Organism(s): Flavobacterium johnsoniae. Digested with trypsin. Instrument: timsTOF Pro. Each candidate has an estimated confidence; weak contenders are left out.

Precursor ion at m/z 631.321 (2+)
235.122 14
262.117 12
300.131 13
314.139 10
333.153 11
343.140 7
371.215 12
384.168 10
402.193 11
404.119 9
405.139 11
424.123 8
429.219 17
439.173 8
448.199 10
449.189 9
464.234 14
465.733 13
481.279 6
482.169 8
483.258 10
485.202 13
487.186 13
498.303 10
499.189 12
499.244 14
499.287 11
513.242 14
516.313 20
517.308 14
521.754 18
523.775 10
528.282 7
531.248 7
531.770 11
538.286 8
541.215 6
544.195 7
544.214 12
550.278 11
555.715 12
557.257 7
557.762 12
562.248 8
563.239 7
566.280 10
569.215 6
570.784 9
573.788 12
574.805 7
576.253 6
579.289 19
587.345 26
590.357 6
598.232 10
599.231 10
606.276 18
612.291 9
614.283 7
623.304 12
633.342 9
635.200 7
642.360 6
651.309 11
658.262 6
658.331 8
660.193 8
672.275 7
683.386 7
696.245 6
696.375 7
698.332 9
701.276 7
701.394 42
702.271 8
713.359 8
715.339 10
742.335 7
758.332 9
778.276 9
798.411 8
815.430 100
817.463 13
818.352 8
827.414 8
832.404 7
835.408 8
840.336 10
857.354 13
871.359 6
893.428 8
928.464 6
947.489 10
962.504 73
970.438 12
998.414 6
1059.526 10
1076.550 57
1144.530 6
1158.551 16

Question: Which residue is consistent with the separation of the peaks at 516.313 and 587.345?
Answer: The observed gap, 71.032, agrees with the residue mass of alanine (A), 71.037.

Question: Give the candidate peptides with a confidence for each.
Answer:
#1 NANFNNAQQLK (0.99)

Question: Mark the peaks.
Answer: 815.430 -> y7; 962.504 -> y8; 1076.550 -> y9; 701.394 -> y6; 587.345 -> y5; 516.313 -> y4; 300.131 -> b3; 857.354 -> b8-NH3; 544.214 -> b5-NH3; 499.287 -> y4-NH3; 333.153 -> internal ANF; 1059.526 -> y9-NH3; 498.303 -> y4-H2O; 798.411 -> y7-NH3; 658.262 -> b6-NH3

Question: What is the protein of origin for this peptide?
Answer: Uncharacterized protein (Fjoh_0144, A5FNP3), residues 100 to 110.